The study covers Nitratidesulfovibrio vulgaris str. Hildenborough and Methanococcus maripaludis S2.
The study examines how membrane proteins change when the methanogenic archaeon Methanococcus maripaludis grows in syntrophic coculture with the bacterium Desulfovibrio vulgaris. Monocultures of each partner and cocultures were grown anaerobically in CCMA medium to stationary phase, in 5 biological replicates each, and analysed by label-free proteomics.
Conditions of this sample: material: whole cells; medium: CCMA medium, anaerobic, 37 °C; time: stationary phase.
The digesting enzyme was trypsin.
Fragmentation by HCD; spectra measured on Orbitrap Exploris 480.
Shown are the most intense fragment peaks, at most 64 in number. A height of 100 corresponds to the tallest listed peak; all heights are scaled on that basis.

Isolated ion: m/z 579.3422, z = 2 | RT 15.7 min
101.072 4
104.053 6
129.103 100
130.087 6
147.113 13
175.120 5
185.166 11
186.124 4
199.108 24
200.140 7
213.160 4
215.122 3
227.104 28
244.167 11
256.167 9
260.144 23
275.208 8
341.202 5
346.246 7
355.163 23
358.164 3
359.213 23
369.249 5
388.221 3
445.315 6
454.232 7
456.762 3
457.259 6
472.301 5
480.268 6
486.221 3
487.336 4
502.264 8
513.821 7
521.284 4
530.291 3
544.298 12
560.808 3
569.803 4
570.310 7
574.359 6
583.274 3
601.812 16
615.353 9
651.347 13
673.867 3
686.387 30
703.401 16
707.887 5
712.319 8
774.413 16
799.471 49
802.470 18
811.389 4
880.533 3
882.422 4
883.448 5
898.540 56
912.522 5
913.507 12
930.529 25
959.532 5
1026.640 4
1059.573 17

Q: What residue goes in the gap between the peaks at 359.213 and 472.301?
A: Gap: 113.088 | Match: leucine or isoleucine (L/I) | Residue mass: 113.084

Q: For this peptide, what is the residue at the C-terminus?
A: Lysine [K].

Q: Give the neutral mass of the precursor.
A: It is 1156.670 Da, since (m/z − 1.00728) × 2 gives that value.

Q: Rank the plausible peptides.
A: {"MKVIAINGSPK": 0.99}

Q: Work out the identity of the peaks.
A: 147.113 is y1, 244.167 is y2, 388.221 is y4, 502.264 is y5, 615.353 is y6, 686.387 is y7, 799.471 is y8, 898.540 is y9, 1026.640 is y10, 513.821 is y10^2, 260.144 is b2, 359.213 is b3, 472.301 is b4, 129.103 is y1-H2O, 130.087 is y1-NH3, 880.533 is y9-H2O, 341.202 is b3-H2O, 104.053 is M immonium

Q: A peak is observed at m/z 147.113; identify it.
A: That peak, m/z 147.113, is y1: the last residue (K), charge 1+.